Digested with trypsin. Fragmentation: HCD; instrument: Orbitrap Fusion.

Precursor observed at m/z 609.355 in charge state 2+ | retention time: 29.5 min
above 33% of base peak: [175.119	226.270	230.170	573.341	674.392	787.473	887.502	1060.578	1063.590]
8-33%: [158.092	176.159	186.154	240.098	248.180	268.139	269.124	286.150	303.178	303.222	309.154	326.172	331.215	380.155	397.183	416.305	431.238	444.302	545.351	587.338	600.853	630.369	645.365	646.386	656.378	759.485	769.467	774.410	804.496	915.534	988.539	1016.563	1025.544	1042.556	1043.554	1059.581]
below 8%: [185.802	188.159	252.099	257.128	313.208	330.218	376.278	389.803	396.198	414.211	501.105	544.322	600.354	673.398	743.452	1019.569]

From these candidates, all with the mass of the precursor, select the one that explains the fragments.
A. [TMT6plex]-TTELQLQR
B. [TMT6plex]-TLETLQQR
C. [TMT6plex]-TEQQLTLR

It's B: [TMT6plex]-TLETLQQR. Matches (b and y ions) = 7 for A, 13 for B and 3 for C.

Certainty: 0.99
Peak annotations: y1 at 175.119, y2 at 303.178, y3 at 431.238, y4 at 544.322, y5 at 645.365, y6 at 774.410, y7 at 887.502, b1 at 331.215, b2 at 444.302, b3 at 573.341, b4 at 674.392, b5 at 787.473, b6 at 915.534, y1-NH3 at 158.092, y2-NH3 at 286.150, y3-NH3 at 414.211, b4-H2O at 656.378, b5-H2O at 769.467, a1 at 303.222, a2 at 416.305, a3 at 545.351, a5 at 759.485, p-H2O++ at 600.354, p-NH3++ at 600.853, tag ion at 230.170